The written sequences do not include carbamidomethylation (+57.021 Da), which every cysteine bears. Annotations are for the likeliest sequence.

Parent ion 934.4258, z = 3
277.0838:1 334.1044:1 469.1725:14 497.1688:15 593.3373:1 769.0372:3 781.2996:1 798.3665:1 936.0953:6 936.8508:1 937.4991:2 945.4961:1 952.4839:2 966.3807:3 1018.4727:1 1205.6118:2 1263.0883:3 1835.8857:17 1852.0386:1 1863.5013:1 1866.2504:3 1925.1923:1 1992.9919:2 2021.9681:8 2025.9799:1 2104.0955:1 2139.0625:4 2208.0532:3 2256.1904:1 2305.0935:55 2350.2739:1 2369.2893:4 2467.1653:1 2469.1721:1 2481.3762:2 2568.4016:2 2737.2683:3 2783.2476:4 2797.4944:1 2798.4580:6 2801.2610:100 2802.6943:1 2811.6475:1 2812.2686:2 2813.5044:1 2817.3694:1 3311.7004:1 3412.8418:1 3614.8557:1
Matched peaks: 2801.2610 (precursor) | 2305.0935 (y18) | 1835.8857 (y15) | 497.1688 (b4) | 469.1725 (a4) | 2021.9681 (y16) | 966.3807 (b7) | 2208.0532 (y17) | 1263.0883 (y20 2+) | 952.4839 (y8) | 334.1044 (b3) | 593.3373 (y5) | 277.0838 (b2)
Hits:
1) M(ox)EGYPWWPCLVYNHPFDGTFIR, probable, 90%
Mods: oxidation on M1 | Chemical formula: C133H177N31O33S2 | Calculated mass: 2800.2566 Da | Precursor error: -0.4 ppm | Intensity explained: 76% | Backbone bonds with an ion: 8 of 21 | Source protein: DNA mismatch repair protein Msh6 (Msh6, P54276)

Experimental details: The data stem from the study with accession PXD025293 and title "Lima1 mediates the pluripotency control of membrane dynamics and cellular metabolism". Sample source (organism): Mus musculus. The sample: treatment: proximity-dependent biotinylation of Lima1 interactors; extract: anti-biotin antibody enrichment of biotinylated peptides. For digestion, trypsin was used. Run on timsTOF Pro. These are deconvoluted peaks, so an ion of higher charge, the precursor included, can appear at its 1+ m/z.